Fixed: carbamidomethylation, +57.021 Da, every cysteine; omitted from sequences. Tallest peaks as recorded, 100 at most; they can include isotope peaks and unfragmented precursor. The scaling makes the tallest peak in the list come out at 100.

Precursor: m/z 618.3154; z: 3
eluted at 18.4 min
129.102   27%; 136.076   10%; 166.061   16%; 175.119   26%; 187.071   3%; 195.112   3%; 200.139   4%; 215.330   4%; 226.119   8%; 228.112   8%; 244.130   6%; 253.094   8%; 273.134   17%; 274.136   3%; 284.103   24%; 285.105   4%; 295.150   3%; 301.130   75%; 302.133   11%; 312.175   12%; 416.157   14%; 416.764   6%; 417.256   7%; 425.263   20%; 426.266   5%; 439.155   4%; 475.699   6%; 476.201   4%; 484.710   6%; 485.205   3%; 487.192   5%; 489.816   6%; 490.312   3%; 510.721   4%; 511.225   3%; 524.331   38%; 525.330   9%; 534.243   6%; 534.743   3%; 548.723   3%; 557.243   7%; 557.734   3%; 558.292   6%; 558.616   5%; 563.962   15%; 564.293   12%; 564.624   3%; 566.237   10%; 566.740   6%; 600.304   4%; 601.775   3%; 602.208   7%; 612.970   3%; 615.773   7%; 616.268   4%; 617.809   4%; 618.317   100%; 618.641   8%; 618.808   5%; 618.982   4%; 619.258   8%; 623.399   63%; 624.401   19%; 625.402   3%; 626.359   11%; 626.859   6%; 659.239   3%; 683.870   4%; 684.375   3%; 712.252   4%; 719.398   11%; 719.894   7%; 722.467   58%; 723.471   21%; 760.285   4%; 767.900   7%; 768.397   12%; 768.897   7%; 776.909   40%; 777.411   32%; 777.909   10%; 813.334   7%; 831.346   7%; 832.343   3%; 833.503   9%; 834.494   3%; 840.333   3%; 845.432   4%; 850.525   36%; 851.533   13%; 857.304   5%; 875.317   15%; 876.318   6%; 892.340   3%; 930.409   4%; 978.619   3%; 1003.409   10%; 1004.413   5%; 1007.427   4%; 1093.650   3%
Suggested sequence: YHDADGTDKQVVVIHR
Est. probability: 0.99
Runners-up: nothing close
Modifications: none; Molecular formula: C80H125N25O26; Mass error: +0.9 ppm; Bonds covered: 15 of 15; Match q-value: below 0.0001; Protein match: Threonine--tRNA ligase (thrS, Q0RTX6); Location: 522-537
Fragment assignments: imm. Y (136.076); y1 (175.119); int(DA) (187.071); int(DK) (244.130); int(HD) (253.094); a2 (273.134); a2 13C (274.136); y2-NH3 (295.150); b2 (301.130); b2 13C (302.133); y2 (312.175); b3 (416.157); y7-NH3++ (417.256); y3 (425.263); y3 13C (426.266); int(HDAD) (439.155); b4 (487.192); y8++ (489.816); y4 (524.331); y4 13C (525.330); b10-NH3++ (557.734); y15+++ (563.962); y15+++ 13C (564.293); y15+++ 13C2 (564.624); b10++ (566.237); b10++ 13C (566.740); b11++ (615.773); prec+++ (618.317); y5 (623.399); y5 13C (624.401); y5 13C2 (625.402); y11++ (626.359); y11++ 13C (626.859); b6 (659.239); y12++ (683.870); y12++ 13C (684.375); y13++ (719.398); y13++ 13C (719.894); y6 (722.467); y6 13C (723.471); b7 (760.285); y14-H2O++ (767.900); y14-NH3++ (768.397); y14-NH3++ 13C (768.897); y14++ (776.909); y14++ 13C (777.411); y14++ 13C2 (777.909); y7-NH3 (833.503); y15++ (845.432); y7 (850.525); y7 13C (851.533); b8-H2O (857.304); b8 (875.317); b8 13C (876.318); y8 (978.619); b9 (1003.409); b9 13C (1004.413); y9 (1093.650)

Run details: Species of origin: Frankia alni ACN14a. Sample conditions: strain: ACN14a. The digestion used trypsin. Acquisition was done on Q Exactive.